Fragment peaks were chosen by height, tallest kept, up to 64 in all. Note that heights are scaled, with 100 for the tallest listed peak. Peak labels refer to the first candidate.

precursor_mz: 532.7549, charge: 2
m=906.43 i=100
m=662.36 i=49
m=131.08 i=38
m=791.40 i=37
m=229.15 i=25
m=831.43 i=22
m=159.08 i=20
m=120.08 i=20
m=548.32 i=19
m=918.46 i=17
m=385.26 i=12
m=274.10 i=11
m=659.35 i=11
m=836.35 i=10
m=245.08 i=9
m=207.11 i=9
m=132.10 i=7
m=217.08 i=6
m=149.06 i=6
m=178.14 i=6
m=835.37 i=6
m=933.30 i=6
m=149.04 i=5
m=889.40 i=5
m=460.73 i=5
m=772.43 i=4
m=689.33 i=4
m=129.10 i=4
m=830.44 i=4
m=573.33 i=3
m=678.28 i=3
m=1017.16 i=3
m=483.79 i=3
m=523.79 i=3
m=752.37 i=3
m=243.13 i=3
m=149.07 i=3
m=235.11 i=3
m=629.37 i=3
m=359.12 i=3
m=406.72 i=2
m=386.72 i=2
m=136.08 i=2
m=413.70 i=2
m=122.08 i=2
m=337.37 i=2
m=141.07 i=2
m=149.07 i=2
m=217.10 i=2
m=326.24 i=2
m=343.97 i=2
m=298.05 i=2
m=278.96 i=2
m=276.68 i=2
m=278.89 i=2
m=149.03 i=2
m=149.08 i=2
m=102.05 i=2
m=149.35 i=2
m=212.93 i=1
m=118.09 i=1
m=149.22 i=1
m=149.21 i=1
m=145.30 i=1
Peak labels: 132.10 = y(1) +L; 229.15 = y(2) +P; 385.26 = y(3) +R; 548.32 = y(4) +Y; 662.36 = y(5) +N; 791.40 = y(6) +E; 906.43 = y(7) +D; 159.08 = b(2) +SA; 274.10 = b(3) +D; 836.35 = b(7); 889.40 = y(7)-NH3; 141.07 = b(2)-H2O; 131.08 = a(2); 217.08 = DE-CO internal; 245.08 = DE internal; 359.12 = DEN internal; 102.05 = E immonium; 136.08 = Y immonium
Peptide call: SADENYRPL (prob. 0.99)
Mods: none | Chemical formula: C45H69N13O17 | Error: +1.7 ppm | Cleavages seen: 7 of 8 | Protein's organism: Homo sapiens

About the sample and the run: Organism(s): Homo sapiens. Recorded for this sample: strain: CD4.221 HLA-C*03:03 transfectant; material: B cell line cells; treatment: HIV-1 NL4-3 infection; extract: HLA class I-bound peptides (W6/32 immunoprecipitation). The samples were not digested with a protease. Spectrometer: Orbitrap Fusion Lumos.